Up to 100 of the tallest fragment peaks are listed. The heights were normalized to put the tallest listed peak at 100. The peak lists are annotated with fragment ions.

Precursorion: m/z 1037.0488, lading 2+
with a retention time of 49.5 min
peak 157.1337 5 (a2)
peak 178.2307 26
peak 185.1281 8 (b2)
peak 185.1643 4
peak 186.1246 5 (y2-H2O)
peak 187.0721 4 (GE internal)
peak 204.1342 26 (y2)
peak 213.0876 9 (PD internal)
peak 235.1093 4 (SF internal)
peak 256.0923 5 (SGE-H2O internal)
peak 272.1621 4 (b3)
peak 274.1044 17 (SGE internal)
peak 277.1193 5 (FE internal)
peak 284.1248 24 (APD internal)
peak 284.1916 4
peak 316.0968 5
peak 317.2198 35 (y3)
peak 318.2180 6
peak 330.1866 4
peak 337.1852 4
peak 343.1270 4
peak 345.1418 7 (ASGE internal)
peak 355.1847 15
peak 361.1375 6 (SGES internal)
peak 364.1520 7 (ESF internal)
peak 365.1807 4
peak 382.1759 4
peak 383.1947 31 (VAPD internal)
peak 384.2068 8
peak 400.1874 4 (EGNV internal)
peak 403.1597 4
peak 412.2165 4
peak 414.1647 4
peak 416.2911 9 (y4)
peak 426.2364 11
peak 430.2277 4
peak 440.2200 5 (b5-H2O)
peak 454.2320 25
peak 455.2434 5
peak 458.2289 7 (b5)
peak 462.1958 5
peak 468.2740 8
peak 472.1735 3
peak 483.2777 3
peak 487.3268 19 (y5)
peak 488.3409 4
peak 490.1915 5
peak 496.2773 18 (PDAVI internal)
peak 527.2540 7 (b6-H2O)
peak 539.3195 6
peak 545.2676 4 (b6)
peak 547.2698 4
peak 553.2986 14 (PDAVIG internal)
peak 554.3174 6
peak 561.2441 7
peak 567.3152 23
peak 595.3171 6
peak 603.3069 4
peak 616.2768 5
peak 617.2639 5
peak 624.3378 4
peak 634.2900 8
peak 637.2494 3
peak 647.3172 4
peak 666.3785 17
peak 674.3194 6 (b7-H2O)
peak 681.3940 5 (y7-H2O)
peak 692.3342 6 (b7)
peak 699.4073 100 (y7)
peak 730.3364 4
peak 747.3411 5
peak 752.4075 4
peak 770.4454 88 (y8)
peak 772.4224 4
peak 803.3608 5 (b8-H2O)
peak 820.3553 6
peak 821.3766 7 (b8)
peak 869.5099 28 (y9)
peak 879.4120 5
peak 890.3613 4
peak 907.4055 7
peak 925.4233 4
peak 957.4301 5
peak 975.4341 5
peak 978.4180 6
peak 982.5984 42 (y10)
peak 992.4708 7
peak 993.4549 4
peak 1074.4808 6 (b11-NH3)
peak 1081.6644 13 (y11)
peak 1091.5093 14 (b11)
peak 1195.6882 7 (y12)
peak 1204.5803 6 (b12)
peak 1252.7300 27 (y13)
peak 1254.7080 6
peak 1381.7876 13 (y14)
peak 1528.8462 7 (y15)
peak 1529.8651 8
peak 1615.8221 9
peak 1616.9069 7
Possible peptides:
1. LASGESFEGNVLVAPDAVIGK - 99%
Precursor error: +2.0 ppm
Cleavages seen: 16 of 20
From protein: Uncharacterized protein (I4F81_007664, A0ACC3C486)
Position in protein: 242-262
Neutral mass: 2072.083 Da
Residues whose order the peaks leave open: L1-A2, G4-E5, P15-D16, G20-K21

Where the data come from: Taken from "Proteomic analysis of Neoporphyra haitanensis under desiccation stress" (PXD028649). The sample comes from Pyropia haitanensis. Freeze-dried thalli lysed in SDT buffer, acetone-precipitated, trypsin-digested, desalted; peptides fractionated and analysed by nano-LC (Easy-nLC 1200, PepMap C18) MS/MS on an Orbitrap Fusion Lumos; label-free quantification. Recorded for this sample: material: thalli; treatment: desiccation to 5% relative water content. Proteolytic enzyme: trypsin. For these measurements the instrument was Orbitrap Fusion Lumos and fragmentation was done by HCD.